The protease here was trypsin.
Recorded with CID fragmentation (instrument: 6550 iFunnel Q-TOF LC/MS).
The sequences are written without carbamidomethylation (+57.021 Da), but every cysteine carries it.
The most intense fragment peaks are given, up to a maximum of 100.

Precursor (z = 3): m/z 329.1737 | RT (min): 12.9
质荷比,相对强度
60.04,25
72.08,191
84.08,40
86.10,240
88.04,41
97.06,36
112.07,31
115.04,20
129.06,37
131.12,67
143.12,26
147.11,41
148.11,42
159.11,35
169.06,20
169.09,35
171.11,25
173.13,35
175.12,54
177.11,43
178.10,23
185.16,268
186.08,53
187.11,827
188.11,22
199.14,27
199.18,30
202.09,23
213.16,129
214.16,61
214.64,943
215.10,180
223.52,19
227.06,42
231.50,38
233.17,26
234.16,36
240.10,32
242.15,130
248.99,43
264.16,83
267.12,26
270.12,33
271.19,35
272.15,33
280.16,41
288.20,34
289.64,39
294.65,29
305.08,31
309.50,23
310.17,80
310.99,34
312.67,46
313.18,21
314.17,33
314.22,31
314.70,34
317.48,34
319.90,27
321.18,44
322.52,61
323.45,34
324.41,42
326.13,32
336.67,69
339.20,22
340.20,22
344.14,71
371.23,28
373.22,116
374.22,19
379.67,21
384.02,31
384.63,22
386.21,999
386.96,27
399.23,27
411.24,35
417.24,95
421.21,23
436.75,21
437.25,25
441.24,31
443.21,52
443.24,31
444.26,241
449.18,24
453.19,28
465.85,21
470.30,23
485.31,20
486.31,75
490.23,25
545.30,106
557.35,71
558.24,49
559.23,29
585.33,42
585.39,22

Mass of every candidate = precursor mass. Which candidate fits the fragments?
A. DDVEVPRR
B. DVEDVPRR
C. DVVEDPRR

Result: C, DVVEDPRR. Counting the matched b and y ions gives 3 for A, 6 for B and 9 for C.

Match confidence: fairly confident
Peak labels: Imm-V (72.08), a1 (88.04), y1 (175.12), a2 (187.11), internal VV (199.14), y3^2+ (214.64), b2 (215.10), y4^2+ (272.15), b3 (314.17), internal VED-H2O (326.13), y5^2+ (336.67), internal VED (344.14), y6^2+ (386.21), y3-NH3 (411.24), b4 (443.21), b5 (558.24)